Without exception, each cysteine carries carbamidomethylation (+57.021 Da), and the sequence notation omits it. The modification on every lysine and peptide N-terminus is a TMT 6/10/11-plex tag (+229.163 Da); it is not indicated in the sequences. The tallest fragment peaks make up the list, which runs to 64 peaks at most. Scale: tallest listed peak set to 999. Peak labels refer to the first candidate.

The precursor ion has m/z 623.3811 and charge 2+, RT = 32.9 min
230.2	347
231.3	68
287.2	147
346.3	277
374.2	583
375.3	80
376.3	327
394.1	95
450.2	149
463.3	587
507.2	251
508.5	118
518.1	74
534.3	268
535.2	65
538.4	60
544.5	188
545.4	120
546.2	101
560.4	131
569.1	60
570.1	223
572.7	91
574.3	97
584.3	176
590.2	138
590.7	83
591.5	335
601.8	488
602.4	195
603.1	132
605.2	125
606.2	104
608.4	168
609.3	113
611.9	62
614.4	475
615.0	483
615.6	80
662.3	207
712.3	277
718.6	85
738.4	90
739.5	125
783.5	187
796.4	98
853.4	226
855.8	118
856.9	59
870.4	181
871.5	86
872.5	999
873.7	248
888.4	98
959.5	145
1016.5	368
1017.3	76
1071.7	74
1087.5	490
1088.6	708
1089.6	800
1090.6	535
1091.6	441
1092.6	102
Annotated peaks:
872.5	y6
463.3	y2
374.2	b2
614.4	precursor-H2O^2
376.3	y1
346.3	a2
712.3	b5
534.3	y3
873.7	y6 iso1
853.4	b7-NH3
662.3	y4
783.5	b6
870.4	b7
584.3	b4
287.2	b1
959.5	y7
871.5	b7 iso1
375.3	b2 iso1
535.2	y3 iso1
Putative IDs: {"GSPIQASK": 0.99}
Modifications: only the fixed ones
Precursor error: -1.4 ppm
Backbone bonds with an ion: 6 of 7
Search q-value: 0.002

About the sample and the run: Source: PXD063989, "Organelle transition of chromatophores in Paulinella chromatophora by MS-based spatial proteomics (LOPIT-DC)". The biological source of the sample is Paulinella chromatophora. Proteins were digested with trypsin. MS instrument: Orbitrap Fusion Lumos | fragmentation: CID. Low-resolution MS/MS; allow 0.5 m/z on fragment masses.